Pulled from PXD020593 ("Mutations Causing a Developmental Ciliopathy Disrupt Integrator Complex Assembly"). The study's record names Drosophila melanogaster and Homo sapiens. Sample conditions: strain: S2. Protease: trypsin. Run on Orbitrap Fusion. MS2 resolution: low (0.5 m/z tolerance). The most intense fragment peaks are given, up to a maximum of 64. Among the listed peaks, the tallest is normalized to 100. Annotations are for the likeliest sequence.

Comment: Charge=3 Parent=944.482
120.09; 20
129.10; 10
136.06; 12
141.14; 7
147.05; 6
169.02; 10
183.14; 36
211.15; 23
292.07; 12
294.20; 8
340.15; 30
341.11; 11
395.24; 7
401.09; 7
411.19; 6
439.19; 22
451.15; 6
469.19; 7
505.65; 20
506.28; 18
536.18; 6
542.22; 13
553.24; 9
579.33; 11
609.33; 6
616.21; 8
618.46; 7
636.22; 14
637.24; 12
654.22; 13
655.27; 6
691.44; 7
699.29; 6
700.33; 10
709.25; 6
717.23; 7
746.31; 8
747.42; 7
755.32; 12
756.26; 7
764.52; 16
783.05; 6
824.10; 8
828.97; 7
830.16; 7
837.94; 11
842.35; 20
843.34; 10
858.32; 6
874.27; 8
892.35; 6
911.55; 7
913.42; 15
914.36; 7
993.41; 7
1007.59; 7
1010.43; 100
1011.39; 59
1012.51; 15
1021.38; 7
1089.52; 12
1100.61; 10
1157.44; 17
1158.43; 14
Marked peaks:
1010.43 → y10
1011.39 → y10 iso1
183.14 → a2
340.15 → b3
211.15 → b2
439.19 → b4
842.35 → y8
120.09 → immonium F
505.65 → y10++
1157.44 → y11
764.52 → b13++
913.42 → y9
636.22 → b6-H2O
1158.43 → y11 iso1
542.22 → y4
654.22 → b6
136.06 → immonium Y
755.32 → y7
1089.52 → y19++ or b10-H2O
837.94 → b14++
579.33 → y11++
843.34 → y8 iso1
700.33 → b12++
129.10 → y1-H2O
553.24 → b5
294.20 → y2
756.26 → y7 iso1
395.24 → y3
911.55 → b15++
914.36 → y9 iso1
993.41 → y10-NH3
691.44 → b12-H2O++
828.97 → b14-H2O++
536.18 → b5-NH3
411.19 → a4
147.05 → y1
655.27 → b6 iso1
Match: PIEVNTPDKLEYQFFPASGGVFTFK
Certainty: 99%
Other possibilities: n/a
Mods: none
Molecular formula: C135H195N29O38
Theoretical neutral mass: 2830.4218 Da
Matched intensity: 73%